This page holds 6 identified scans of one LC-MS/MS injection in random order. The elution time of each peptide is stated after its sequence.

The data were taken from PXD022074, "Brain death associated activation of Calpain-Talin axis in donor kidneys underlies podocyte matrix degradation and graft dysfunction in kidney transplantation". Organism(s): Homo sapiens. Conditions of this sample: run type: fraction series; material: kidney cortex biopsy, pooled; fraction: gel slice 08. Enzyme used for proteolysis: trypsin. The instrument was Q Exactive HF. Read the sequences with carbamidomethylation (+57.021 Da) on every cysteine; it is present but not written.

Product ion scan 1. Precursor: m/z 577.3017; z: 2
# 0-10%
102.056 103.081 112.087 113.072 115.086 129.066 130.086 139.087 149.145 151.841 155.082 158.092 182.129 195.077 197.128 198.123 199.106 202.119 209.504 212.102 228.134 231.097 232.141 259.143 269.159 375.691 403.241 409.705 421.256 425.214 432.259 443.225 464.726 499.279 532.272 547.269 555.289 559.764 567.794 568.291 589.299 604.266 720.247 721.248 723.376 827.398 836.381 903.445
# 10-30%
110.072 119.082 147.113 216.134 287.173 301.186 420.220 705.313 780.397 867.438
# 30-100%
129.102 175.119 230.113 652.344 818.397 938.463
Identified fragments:
175.119: y_1 +R
232.141: y_2 +G
555.289: y_5 +PPE
652.344: y_6 +P
723.376: y_7 +A
780.397: y_8 +G
867.438: y_9 +S
938.463: y_10 +A
216.134: b_2 +SK
287.173: b_3 +A
158.092: y_1-17
425.214: y_9-18^2
198.123: b_2-18
199.106: b_2-17
269.159: b_3-18
568.291: parent-18^2
102.056: imm(E)
112.087: imm(R-17)
Proposed peptides:
1) SKASGAPPPEGR - secure
Elution time: 19.0 minutes

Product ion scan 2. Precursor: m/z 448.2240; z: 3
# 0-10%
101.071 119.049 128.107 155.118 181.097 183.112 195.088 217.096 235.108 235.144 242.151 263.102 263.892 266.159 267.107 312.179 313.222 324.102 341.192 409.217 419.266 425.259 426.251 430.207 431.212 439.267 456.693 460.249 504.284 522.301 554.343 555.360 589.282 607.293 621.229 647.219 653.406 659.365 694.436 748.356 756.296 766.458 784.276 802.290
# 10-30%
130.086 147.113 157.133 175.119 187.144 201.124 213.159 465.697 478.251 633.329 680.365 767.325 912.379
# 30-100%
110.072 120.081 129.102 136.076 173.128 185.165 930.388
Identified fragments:
147.113: y_1 +K
341.192: y_3 +GH
478.251: y_4 +H
607.293: y_5 +E
767.325: y_6 +C
930.388: y_7 +Y
465.697: y_7^2
213.159: b_2 +LV
129.102: y_1-18
130.086: y_1-17
266.159: y_2-18
589.282: y_5-18
912.379: y_7-18
456.693: y_7-18^2
185.165: a_2
173.128: int. VT-28
183.112: int. VT-18
195.088: int. HG
201.124: int. VT
267.107: int. EH
324.102: int. YC
110.072: imm(H)
136.076: imm(Y)
Proposed peptides:
1) LVTVYCEHGHK - secure
Elution time: 24.7 minutes

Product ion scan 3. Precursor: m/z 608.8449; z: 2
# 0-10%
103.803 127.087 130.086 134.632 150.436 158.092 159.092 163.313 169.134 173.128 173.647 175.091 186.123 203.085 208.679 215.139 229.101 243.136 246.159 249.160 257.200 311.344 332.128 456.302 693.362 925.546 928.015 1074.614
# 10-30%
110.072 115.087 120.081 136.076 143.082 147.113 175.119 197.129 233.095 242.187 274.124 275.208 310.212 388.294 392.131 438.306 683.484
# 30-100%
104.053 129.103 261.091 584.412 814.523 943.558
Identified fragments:
147.113: y_1 +K
275.208: y_2 +K
388.294: y_3 +L
584.412: y_5 +PV
683.484: y_6 +V
814.523: y_7 +M
943.558: y_8 +E
1074.614: y_9 +M
143.082: b_2 +AA
274.124: b_3 +M
129.103: y_1-18
130.086: y_1-17
257.200: y_2-18
925.546: y_8-18
115.087: a_2
169.134: int. VP-28
175.091: int. AM-28
197.129: int. VP
203.085: int. AM
233.095: int. ME-28
242.187: int. LK
261.091: int. ME
310.212: int. PVL
332.128: int. AME
392.131: int. MEM
438.306: int. PVLK
104.053: imm(M)
Proposed peptides:
1) AAMEMVPVLKK - secure
Elution time: 40.6 minutes

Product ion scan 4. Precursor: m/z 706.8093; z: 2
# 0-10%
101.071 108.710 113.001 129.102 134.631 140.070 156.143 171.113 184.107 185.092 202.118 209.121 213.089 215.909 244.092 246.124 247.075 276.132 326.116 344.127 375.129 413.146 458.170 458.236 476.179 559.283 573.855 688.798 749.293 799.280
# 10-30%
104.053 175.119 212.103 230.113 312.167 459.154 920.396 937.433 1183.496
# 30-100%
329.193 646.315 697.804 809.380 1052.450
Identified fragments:
175.119: y_1 +R
329.193: y_3 +PG
458.236: y_4 +E
559.283: y_5 +T
646.315: y_6 +S
809.380: y_7 +Y
937.433: y_8 +Q
1183.496: y_10 +MD
230.113: b_2 +QT
476.179: b_4 +MD
312.167: y_3-17
212.103: b_2-18
213.089: b_2-17
344.127: b_3-17
458.170: b_4-18
459.154: b_4-17
749.293: b_6-18
101.071: a_1
202.118: a_2
697.804: parent-18^2
244.092: int. DQ
247.075: int. MD
104.053: imm(M)
Proposed peptides:
1) QTMDQYSTEPGR - secure
Elution time: 30.0 minutes

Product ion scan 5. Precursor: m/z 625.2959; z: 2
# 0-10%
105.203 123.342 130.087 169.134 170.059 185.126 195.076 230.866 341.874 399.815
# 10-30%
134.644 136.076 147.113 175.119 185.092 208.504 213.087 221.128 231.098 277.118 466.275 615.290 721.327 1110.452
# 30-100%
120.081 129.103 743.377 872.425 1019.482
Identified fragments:
147.113: y_1 +K
466.275: y_3 +YR
743.377: y_5 +NY
872.425: y_6 +E
1019.482: y_7 +F
231.098: b_2 +ET
129.103: y_1-18
130.087: y_1-17
213.087: b_2-18
277.118: int. FE
120.081: imm(F)
136.076: imm(Y)
Proposed peptides:
1) ETFENYYRK - secure
Elution time: 31.7 minutes

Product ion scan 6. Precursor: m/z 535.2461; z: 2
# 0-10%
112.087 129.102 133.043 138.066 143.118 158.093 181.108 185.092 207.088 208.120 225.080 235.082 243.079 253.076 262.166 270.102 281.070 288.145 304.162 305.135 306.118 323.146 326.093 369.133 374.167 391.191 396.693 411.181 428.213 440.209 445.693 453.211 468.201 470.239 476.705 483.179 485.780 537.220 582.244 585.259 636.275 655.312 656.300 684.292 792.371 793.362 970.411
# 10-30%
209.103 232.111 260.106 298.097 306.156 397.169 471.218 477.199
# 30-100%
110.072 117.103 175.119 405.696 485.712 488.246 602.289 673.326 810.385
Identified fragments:
175.119: y_1 +R
304.162: y_2 +E
391.191: y_3 +S
488.246: y_4 +P
602.289: y_5 +N
673.326: y_6 +A
810.385: y_7 +H
405.696: y_7^2
970.411: y_8 +C
485.712: y_8^2
260.106: b_2 +VC
397.169: b_3 +H
468.201: b_4 +A
582.244: b_5 +N
158.093: y_1-17
374.167: y_3-17
470.239: y_4-18
471.218: y_4-17
585.259: y_5-17
655.312: y_6-18
656.300: y_6-17
792.371: y_7-18
793.362: y_7-17
396.693: y_7-18^2
476.705: y_8-18^2
477.199: y_8-17^2
232.111: a_2
440.209: a_4
181.108: int. HA-28
185.092: int. PS
209.103: int. HA
270.102: int. CH-28
298.097: int. CH
323.146: int. HAN
369.133: int. CHA
483.179: int. CHAN
110.072: imm(H)
112.087: imm(R-17)
133.043: imm(C(cam))
Proposed peptides:
1) VCHANPSER - secure
Elution time: 19.0 minutes